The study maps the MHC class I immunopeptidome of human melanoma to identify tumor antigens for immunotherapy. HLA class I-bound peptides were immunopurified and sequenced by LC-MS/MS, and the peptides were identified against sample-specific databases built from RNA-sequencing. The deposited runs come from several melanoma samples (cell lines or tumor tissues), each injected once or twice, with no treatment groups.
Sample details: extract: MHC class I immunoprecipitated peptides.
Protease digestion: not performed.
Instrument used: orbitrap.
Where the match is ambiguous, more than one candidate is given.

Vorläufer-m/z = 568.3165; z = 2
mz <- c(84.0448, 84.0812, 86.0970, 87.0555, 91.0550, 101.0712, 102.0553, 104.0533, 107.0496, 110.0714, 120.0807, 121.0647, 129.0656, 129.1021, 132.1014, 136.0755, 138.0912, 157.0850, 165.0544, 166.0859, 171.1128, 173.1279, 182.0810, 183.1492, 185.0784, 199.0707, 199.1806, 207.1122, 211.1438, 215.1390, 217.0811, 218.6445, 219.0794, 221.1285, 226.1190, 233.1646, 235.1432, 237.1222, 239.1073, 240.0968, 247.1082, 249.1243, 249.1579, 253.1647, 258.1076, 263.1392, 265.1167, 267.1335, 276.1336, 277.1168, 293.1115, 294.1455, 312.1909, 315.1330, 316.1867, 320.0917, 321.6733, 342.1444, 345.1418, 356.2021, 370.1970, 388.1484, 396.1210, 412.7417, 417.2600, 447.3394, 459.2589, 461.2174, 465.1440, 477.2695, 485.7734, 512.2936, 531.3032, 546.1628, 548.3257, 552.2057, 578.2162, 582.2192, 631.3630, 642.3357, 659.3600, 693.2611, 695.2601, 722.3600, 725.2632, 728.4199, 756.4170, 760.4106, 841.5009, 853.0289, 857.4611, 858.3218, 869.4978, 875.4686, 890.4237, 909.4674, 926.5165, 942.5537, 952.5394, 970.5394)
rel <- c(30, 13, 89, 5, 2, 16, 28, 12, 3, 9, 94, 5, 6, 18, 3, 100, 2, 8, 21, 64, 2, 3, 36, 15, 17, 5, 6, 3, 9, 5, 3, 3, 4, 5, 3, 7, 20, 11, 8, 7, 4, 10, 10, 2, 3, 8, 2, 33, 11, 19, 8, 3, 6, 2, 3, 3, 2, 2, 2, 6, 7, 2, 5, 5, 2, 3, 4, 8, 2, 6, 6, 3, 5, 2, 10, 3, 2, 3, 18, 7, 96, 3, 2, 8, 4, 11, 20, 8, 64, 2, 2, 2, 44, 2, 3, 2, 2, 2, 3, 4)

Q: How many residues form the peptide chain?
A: It has 9 residues.

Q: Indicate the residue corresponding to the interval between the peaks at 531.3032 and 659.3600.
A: They sit 128.0568 apart, and that matches glutamine (Q) (residue mass 128.0586).

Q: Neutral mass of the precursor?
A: The value is 1134.618 Da, the product of (m/z − 1.00728) and 2.

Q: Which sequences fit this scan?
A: FLRNQPLTF
Confidence: 99%

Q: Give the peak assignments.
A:
166.0859 → y1
267.1335 → y2
477.2695 → y4
875.4686 → y7
417.2600 → b3
531.3032 → b4
659.3600 → b5
756.4170 → b6
869.4978 → b7
970.5394 → b8
485.7734 → b8²⁺
249.1243 → y2-H2O
459.2589 → y4-H2O
857.4611 → y7-H2O
642.3357 → b5-NH3
321.6733 → b5-NH3²⁺
370.1970 → b6-NH3²⁺
952.5394 → b8-H2O
233.1646 → a2
631.3630 → a5
728.4199 → a6
841.5009 → a7
942.5537 → a8
183.1492 → int. PL-CO
211.1438 → int. PL
215.1390 → int. LT
226.1190 → int. QP
312.1909 → int. PLT
512.2936 → int. LRNQ
84.0448 → imm(Q-NH3)
86.0970 → imm(L/I)
87.0555 → imm(N)
101.0712 → imm(Q)
120.0807 → imm(F)

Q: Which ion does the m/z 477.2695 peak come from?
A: mz=477.2695; ion=y4; description=the last 4 residues (PLTF), charge 1+

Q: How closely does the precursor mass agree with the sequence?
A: Compared with the calculated m/z (568.3166), the error amounts to -0.1 ppm.

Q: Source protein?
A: Melanocyte protein PMEL (PMEL, P40967), residues 232 to 240.